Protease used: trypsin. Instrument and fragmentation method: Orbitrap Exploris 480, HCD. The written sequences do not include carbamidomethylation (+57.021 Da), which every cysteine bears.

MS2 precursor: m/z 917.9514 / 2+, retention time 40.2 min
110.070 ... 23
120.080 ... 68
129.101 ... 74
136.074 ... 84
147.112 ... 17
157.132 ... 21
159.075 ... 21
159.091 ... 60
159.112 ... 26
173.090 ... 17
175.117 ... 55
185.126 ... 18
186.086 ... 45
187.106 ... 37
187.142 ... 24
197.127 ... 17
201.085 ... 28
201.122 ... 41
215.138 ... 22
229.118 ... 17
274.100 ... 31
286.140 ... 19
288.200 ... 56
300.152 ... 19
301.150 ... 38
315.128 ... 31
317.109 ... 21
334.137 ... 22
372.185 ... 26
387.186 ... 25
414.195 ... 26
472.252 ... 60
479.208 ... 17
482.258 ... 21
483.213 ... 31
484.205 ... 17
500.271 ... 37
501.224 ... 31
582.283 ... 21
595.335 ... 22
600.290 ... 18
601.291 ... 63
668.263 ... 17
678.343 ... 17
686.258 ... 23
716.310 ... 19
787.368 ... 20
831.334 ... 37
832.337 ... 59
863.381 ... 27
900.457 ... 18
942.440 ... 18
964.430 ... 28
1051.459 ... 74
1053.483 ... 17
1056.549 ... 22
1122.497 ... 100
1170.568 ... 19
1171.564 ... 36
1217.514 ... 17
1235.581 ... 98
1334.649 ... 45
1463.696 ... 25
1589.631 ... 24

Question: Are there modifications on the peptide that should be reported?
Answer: No, none to report.

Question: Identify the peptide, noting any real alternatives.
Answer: SVNAEVIASTFDEPAER 90%

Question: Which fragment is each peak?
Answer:
y10	1122.497
y11	1235.581
y9	1051.459
imm F	120.080
y5	601.291
y4	472.252
y1	175.117
y12	1334.649
internal NA	186.086
internal EV-CO	201.122
b3	301.150
b2	187.106
internal NAE	315.128
b5-H2O	483.213
b5	501.224
internal AE	201.085
y8	964.430
y7	863.381
b4	372.185
a2	159.112
internal VNAE	414.195
y13	1463.696
internal AS	159.075
b6-H2O	582.283
internal IA-CO	157.132
internal AEV	300.152
y6	716.310
b6	600.290
internal IA	185.126
internal AE-CO	173.090
internal EV	229.118
b5-NH3	484.205

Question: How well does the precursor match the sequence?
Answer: Calculated m/z: 917.9445; error: +7.5 ppm.

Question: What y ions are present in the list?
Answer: y1, y4, y5, y6, y7, y8, y9, y10, y11, y12 and y13.

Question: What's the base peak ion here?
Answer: Ion: y10. m/z: 1122.497. Corresponds to the last 10 residues (ASTFDEPAER), charge 1+.